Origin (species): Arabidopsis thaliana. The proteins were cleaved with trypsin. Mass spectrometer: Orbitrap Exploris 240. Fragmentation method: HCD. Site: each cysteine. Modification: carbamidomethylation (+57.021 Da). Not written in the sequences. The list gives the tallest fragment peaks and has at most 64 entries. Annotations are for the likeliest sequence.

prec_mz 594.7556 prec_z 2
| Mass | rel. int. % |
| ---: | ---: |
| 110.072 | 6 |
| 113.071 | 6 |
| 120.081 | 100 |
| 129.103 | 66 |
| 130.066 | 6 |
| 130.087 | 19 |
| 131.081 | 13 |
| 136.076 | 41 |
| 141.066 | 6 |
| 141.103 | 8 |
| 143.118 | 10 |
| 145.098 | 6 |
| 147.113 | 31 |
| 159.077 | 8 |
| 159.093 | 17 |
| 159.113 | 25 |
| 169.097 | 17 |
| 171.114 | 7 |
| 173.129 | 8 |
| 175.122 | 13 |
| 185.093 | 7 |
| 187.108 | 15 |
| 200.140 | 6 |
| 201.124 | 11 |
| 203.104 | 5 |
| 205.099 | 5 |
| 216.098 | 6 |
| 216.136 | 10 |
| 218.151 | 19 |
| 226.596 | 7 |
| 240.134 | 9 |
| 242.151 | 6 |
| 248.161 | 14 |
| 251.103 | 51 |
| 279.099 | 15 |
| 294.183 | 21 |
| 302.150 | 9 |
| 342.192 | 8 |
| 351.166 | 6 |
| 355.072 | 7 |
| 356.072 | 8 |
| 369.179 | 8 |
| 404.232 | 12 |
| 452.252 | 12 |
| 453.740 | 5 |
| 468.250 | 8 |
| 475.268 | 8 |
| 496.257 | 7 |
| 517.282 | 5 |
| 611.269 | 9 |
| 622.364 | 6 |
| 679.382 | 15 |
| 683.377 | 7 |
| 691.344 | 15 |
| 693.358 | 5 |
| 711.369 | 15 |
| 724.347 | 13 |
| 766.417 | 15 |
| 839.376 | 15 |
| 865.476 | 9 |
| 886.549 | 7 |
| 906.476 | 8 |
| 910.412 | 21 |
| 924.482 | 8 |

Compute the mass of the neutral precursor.
M = (m/z − 1.00728) × 2 = 1187.497 Da.

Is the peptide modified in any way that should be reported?
None to report.

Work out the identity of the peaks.
ion	m/z
imm. F	120.081
a2	251.103
imm. Y	136.076
y7	910.412
b2	279.099
y6	839.376
y1	175.122
y5	724.347
y4	611.269

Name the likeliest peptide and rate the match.
DYADLCFER [0.99]

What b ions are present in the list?
b2.

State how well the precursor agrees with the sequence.
The calculated value is m/z 594.7531, and the resulting error is +4.1 ppm.

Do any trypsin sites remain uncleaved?
Zero missed sites.

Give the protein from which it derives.
Myrosinase 2 (TGG2, Q9C5C2), residues 196 to 204 (not unique: other genes encoding it, 4).